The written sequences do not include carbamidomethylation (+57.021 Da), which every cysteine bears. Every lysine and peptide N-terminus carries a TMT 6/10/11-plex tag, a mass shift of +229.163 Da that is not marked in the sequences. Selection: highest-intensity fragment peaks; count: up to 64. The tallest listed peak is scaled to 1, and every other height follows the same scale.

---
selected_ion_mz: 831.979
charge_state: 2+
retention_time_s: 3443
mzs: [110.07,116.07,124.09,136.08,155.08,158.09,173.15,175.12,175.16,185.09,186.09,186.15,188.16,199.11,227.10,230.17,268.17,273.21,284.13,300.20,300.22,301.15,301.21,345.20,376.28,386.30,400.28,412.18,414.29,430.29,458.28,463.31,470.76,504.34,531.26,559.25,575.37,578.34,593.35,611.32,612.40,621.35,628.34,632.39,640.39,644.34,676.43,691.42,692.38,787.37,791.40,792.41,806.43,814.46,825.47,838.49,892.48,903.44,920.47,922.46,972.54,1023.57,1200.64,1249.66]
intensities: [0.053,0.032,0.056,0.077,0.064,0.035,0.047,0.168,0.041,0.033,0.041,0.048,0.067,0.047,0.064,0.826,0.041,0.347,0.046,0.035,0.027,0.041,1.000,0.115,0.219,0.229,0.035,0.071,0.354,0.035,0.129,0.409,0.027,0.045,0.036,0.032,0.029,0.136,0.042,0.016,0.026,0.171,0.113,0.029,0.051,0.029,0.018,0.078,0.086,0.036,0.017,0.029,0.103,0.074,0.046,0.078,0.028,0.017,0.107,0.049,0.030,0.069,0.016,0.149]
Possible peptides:
#1 AIPEGQFIDSK (very high)
Molecular formula: C70[13C]8H125N15[15N]2O22 | Matched intensity: 66% | Bonds covered: 8 of 10 | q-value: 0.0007 | Neutral mass: 1661.943 Da | Termini: one end was not made by the enzyme | Residues the ladder does not order: P3-E4, G5-Q6
Assigned peaks: 158.09 internal GQ-CO; 186.09 internal GQ; 199.11 internal PE-CO; 227.10 internal PE; 230.17 cleaved tag; 273.21 a1; 284.13 internal PEG; 301.21 b1; 376.28 y1; 386.30 a2; 412.18 internal PEGQ; 414.29 b2; 463.31 y2; 559.25 internal PEGQF; 578.34 y3; 612.40 a4; 640.39 b4; 691.42 y4; 825.47 b6; 838.49 y5; 972.54 b7; 1023.57 y7; 1200.64 b9; 1249.66 y9

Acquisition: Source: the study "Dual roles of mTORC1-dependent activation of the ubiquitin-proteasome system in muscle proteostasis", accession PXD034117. The sample is from Mus musculus. Sample conditions: material: skeletal muscle. The sample was digested using trypsin. The instrument was Q Exactive HF.